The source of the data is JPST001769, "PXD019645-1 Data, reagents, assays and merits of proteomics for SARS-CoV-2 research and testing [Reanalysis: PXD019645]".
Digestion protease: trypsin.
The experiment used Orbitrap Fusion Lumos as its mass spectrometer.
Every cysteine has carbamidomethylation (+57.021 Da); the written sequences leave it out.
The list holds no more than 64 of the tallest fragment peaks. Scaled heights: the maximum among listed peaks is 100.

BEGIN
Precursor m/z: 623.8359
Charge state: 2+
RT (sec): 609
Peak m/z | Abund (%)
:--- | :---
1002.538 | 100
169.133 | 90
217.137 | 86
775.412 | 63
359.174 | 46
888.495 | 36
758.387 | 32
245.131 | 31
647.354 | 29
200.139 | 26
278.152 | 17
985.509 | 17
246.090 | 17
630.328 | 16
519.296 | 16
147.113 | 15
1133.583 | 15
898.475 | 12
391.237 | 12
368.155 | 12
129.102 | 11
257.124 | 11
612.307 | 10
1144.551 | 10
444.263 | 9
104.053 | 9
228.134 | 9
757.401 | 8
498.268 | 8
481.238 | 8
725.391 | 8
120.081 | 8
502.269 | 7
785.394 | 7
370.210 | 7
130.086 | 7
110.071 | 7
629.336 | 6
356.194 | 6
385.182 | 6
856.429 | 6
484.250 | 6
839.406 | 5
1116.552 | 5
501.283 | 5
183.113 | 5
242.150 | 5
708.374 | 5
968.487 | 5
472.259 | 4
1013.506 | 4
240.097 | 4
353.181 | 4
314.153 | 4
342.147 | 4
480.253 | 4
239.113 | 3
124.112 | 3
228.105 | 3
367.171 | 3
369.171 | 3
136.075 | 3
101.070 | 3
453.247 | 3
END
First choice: LMNIQQQLMK
Confidence: 0.99
Other possibilities: none
Monoisotopic mass: 1245.6573 Da | Error: -0.1 ppm | Explained intensity: 75% | Bond coverage: 9 of 9 | Observed mass: 1245.657 Da | Order not shown by the fragments: none
Interpreted peaks:
immonium Q	101.070
immonium M	104.053
y1-18	129.102
y1-17	130.086
y1	147.113
int. NI-28	200.139
a2	217.137
int. NI	228.134
int. IQ	242.150
b2	245.131
int. MN	246.090
int. QQ	257.124
y2	278.152
b3-17	342.147
int. NIQ	356.194
b3	359.174
int. IQQ	370.210
int. QQQ	385.182
y3	391.237
a4	444.263
b4	472.259
int. NIQQ	484.250
int. IQQQ	498.268
y4-18	501.283
y4-17	502.269
y4	519.296
y5-17	630.328
y5	647.354
y6-17	758.387
y6	775.412
b7-17	839.406
b7	856.429
y7	888.495
y8-17	985.509
y8	1002.538
y9-17	1116.552
y9	1133.583